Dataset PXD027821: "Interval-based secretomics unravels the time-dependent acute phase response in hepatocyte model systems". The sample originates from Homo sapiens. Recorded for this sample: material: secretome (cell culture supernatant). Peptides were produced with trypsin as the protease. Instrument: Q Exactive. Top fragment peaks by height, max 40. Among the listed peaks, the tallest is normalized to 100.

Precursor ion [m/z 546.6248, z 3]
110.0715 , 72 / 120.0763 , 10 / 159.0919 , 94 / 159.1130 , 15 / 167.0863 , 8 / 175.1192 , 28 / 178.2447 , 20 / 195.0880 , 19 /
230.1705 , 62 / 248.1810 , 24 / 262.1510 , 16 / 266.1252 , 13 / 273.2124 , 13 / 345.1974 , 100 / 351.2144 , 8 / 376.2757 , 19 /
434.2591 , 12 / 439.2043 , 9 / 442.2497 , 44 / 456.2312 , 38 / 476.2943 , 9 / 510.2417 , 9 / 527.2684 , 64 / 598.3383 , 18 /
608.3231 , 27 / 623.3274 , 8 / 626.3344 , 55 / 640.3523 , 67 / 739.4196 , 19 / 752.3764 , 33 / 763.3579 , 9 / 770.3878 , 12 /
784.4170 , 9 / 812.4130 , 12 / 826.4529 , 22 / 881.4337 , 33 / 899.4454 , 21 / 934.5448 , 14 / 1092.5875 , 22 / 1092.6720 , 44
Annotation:
175.1192	y1
262.1510	y2
456.2312	y4
527.2684	y5
640.3523	y6
739.4196	y7
826.4529	y8
345.1974	b1
442.2497	b2
626.3344	b4
812.4130	b5
899.4454	b6
439.2043	y4-NH3
510.2417	y5-NH3
623.3274	y6-NH3
608.3231	b4-H2O
881.4337	b6-H2O
598.3383	a4
784.4170	a5
195.0880	internal-GH
266.1252	internal-AGH
110.0715	imm(H)
159.0919	imm(W)
230.1705	cleaved tag
Peptide candidates:
1. [TMT6plex]-DPPSWSVLAGHSR, 99%
Theoretical neutral mass: 1636.8524 Da
Precursor mass error: +0.1 ppm
Bonds covered: 10 of 12
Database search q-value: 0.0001
Protein's organism: Homo sapiens
Order not shown by the fragments: P3-S4, G10-H11